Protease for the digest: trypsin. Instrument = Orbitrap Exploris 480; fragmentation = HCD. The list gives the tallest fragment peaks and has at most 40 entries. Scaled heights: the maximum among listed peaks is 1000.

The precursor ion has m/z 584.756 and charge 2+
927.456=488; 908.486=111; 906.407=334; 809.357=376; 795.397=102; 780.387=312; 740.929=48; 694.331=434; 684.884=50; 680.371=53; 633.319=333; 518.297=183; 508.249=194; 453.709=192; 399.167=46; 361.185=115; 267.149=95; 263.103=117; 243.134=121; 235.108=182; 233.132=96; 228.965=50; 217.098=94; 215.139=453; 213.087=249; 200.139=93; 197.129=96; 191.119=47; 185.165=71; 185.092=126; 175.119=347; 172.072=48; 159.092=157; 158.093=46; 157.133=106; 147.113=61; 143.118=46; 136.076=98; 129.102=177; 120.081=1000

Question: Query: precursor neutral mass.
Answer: Neutral mass = 2 × (m/z − 1.00728) = 1167.497 Da.

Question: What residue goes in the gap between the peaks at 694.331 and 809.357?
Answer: Delta = 115.026; match: aspartate (D) (residue mass 115.027).

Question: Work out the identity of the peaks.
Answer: 175.12 (y1); 361.19 (y3); 508.25 (y4); 694.33 (y5); 809.36 (y6); 906.41 (y7); 453.71 (y7 2+); 263.10 (b2); 158.09 (y1-NH3); 235.11 (a2); 185.09 (int. DP-CO); 213.09 (int. DP); 399.17 (int. PDW); 120.08 (immonium F); 159.09 (immonium W)

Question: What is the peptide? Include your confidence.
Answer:
1. FDPDWFADR 99%

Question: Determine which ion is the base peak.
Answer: m/z 120.081 is due to immonium F, that is, the immonium ion of phenylalanine.

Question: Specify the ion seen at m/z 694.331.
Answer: mz=694.331; ion=y5; description=the last 5 residues (WFADR), charge 1+